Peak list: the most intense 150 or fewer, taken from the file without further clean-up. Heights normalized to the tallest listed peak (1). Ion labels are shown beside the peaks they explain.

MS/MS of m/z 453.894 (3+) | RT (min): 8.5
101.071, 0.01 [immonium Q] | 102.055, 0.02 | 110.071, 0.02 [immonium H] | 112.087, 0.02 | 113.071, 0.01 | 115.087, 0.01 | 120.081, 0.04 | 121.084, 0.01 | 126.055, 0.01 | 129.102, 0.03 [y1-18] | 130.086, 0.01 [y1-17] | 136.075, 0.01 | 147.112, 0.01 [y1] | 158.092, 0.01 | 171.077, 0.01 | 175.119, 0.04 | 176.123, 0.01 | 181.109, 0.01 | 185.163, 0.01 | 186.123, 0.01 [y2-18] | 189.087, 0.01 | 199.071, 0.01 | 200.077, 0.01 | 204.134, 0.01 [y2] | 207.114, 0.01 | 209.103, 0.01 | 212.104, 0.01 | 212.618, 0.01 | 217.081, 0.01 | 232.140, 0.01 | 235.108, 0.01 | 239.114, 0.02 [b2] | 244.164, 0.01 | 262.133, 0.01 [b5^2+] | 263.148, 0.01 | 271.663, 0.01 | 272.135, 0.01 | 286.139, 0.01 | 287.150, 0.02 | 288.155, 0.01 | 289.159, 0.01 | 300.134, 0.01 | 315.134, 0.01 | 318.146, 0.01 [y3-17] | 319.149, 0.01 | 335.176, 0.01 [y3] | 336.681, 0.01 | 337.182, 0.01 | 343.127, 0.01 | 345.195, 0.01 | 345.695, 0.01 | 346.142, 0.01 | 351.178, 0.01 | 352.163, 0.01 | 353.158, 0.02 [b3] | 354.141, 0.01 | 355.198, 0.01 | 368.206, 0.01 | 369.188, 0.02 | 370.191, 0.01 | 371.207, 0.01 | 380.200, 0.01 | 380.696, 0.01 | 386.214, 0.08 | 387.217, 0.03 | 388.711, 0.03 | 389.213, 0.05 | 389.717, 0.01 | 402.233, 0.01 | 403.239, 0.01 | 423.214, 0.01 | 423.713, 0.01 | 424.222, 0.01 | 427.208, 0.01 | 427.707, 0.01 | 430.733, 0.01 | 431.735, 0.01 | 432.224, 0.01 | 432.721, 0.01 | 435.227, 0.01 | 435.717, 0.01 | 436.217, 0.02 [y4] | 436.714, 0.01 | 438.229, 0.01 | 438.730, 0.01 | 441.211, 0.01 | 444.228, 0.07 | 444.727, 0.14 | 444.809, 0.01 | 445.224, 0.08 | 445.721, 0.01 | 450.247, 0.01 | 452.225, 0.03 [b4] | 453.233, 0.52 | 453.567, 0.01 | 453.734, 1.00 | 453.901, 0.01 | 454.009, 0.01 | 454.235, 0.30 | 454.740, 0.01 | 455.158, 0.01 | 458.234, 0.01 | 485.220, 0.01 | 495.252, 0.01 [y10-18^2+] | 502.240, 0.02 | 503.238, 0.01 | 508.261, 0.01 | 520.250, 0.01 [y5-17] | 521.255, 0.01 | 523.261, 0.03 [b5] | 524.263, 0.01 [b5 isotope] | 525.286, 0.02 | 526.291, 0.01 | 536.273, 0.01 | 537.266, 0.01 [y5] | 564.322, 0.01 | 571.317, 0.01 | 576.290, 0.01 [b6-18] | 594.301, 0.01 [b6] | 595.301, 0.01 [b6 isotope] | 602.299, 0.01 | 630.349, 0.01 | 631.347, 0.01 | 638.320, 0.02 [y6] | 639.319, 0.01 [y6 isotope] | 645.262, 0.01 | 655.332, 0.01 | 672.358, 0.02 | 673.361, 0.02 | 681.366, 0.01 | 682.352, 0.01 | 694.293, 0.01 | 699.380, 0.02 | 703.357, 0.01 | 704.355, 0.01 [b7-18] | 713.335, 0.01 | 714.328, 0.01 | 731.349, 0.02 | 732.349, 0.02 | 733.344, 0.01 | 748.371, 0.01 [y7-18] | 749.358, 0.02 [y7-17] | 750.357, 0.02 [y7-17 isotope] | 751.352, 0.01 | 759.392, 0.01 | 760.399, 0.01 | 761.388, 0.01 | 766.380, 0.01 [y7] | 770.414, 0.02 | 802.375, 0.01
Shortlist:
- THNVAAQTTTMGK (firm, 99%)
Modified residues: none
Formula: C55H94N18O20S
Backbone bonds with an ion: 11 of 12
Order taken from the database: T1-H2

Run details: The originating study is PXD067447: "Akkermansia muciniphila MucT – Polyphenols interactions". The sample originates from Akkermansia muciniphila ATCC BAA-835. The sample: strain: MucT (ATCC BAA-835); material: cells; medium: basal medium; treatment: vehicle control; time: 21 h. Protease for the digest: trypsin. The peptide ions were fragmented by HCD; the mass spectrometer was Orbitrap Exploris 480.